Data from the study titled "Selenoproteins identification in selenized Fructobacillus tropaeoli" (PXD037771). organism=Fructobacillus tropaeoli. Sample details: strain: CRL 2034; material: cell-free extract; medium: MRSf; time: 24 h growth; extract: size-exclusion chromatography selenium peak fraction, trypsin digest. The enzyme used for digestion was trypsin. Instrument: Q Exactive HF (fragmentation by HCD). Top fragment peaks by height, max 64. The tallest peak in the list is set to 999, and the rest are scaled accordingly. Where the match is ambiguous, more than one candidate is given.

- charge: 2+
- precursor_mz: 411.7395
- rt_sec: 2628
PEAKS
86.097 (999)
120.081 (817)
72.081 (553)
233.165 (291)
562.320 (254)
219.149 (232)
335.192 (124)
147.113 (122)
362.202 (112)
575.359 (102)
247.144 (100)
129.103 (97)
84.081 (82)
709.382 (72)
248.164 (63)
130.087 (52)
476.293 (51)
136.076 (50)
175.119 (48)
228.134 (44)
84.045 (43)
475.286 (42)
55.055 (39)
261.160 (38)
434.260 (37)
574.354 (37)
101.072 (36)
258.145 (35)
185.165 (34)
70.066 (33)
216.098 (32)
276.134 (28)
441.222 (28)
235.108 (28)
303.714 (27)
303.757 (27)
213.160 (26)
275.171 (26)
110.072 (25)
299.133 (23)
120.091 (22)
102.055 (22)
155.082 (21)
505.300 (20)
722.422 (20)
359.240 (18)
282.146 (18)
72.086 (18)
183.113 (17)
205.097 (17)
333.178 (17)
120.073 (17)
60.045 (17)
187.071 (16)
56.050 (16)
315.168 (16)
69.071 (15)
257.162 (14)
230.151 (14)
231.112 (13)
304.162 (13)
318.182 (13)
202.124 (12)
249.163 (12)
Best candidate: LFGAVSTK (near certain)
Modified residues: none
Calculated mass: 821.4647 Da
Mass error: -0.3 ppm
Backbone bonds with an ion: 7 of 7
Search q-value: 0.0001
From protein: Large ribosomal subunit protein bL9 (rplI, A0A3F3H158)
Precursor neutral mass: 821.464 Da
Stretches of unproven order: none
Peak assignments:
immonium L/I: 86.10
immonium F: 120.08
immonium V: 72.08
a2: 233.17
y6: 562.32
y3: 335.19
y1: 147.11
y1-H2O: 129.10
immonium K-NH3: 84.08
y7: 709.38
y2: 248.16
y1-NH3: 130.09
internal GAV: 228.13
b2: 261.16
y4: 434.26
internal AVS: 258.15
internal FGA: 276.13
y5: 505.30
internal FG: 205.10
immonium S: 60.05
internal GAVS: 315.17
y2-H2O: 230.15
b3: 318.18